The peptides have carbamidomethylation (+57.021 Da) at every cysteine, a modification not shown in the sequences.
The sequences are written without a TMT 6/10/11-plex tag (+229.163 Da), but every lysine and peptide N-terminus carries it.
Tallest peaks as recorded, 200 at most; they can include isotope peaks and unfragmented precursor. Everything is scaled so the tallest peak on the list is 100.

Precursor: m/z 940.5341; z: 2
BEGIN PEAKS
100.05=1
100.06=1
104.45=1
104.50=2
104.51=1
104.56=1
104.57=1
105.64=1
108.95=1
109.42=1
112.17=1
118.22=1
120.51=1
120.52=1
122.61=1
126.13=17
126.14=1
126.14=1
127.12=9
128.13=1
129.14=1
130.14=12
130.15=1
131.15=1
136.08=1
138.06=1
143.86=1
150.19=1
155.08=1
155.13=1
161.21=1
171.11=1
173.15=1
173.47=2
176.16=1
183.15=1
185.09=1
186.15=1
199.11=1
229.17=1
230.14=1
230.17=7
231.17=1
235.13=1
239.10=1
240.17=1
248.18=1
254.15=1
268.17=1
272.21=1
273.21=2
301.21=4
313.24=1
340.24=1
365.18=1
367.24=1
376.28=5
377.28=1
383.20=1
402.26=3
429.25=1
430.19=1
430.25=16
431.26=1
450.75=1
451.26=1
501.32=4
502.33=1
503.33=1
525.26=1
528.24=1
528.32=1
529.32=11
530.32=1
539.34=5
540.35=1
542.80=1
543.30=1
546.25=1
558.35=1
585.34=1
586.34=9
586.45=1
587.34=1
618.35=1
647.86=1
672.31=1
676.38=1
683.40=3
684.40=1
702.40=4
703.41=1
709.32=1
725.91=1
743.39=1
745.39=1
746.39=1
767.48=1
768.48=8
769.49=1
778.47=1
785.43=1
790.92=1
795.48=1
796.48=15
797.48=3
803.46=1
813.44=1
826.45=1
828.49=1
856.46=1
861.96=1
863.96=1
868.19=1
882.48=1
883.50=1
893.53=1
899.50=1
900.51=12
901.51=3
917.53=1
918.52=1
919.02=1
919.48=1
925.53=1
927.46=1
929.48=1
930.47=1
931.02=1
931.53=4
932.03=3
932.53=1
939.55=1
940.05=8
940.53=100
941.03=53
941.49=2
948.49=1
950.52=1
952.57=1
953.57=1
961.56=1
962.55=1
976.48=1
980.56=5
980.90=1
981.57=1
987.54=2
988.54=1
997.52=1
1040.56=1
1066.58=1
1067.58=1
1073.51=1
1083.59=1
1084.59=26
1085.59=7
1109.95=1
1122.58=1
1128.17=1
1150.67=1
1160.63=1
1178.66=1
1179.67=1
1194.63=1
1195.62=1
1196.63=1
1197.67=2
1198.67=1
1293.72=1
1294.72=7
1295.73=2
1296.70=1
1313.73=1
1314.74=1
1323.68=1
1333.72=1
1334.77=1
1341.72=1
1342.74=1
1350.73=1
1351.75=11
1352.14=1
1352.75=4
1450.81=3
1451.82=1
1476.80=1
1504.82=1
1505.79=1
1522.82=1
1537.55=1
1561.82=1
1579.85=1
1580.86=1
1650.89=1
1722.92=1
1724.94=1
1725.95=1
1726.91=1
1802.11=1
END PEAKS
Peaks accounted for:
y1: 376.28
y2: 539.34
y3: 702.40
y4: 803.46
y5: 900.51
y6: 987.54
y7: 1084.59
y7 2+: 542.80
y8: 1197.67
y9: 1294.72
y9 2+: 647.86
y10: 1351.75
y10 2+: 676.38
y11: 1450.81
y11 2+: 725.91
y12: 1579.85
b1: 301.21
b2: 430.25
b3: 529.32
b4: 586.34
b5: 683.40
b6: 796.48
b7: 893.53
b8: 980.56
b10: 1178.66
b11: 1341.72
y3-H2O: 684.40
y4-H2O: 785.43
y7-H2O: 1066.58
b6-H2O: 778.47
b8-H2O: 962.55
a1: 273.21
a2: 402.26
a3: 501.32
a4: 558.35
a6: 768.48
a8: 952.57
a10: 1150.67
a11: 1313.73
parent-H2O 2+: 931.53
parent 2+: 940.53
int GP: 155.08
int PT-CO: 171.11
int PS: 185.09
int PT: 199.11
int VGP: 254.15
int GPL: 268.17
int VGPL: 367.24
int EVGP: 383.20
int PSPTY: 546.25
int PSPTYY: 709.32
Imm-Y: 136.08
whole tag: 230.17
tag reporter: 126.13
tag reporter: 126.14
tag reporter: 127.12
tag reporter: 128.13
tag reporter: 129.14
tag reporter: 130.14
tag reporter: 131.15
whole tag 13C: 231.17
y1 13C: 377.28
b2 13C: 431.26
a3 13C: 502.33
a3 13C2: 503.33
b3 13C: 530.32
y2 13C: 540.35
y7 2+ 13C: 543.30
b4 13C: 587.34
y3 13C: 703.41
a6 13C: 769.49
b6 13C: 797.48
y5 13C: 901.51
parent-H2O 2+ 13C: 932.03
parent-H2O 2+ 13C2: 932.53
parent 2+ 13C: 941.03
a8 13C: 953.57
b8 13C: 981.57
y6 13C: 988.54
y7-H2O 13C: 1067.58
y7 13C: 1085.59
b10 13C: 1179.67
y8 13C: 1198.67
y9 13C: 1295.73
a11 13C: 1314.74
y10 13C: 1352.75
y11 13C: 1451.82
y12 13C: 1580.86
Peptide matches:
1. AEVGPLPSPTYYK (confidence 0.99)
Mods: only the fixed ones
Monoisotopic mass: 1879.0497 Da
Mass error: +2.1 ppm
Bonds covered: 12 of 12
Source protein: Amine oxidase (CHLRE_13g572750v5, A0A2K3CZT6)
Protein positions: 157-169
Taxon: Chlamydomonas reinhardtii
Stretches of unproven order: none

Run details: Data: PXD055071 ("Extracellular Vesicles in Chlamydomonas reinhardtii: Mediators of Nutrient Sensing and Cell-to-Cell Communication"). The sample comes from Chlamydomonas reinhardtii. Enzyme: trypsin. Instrument: Orbitrap Fusion, HCD.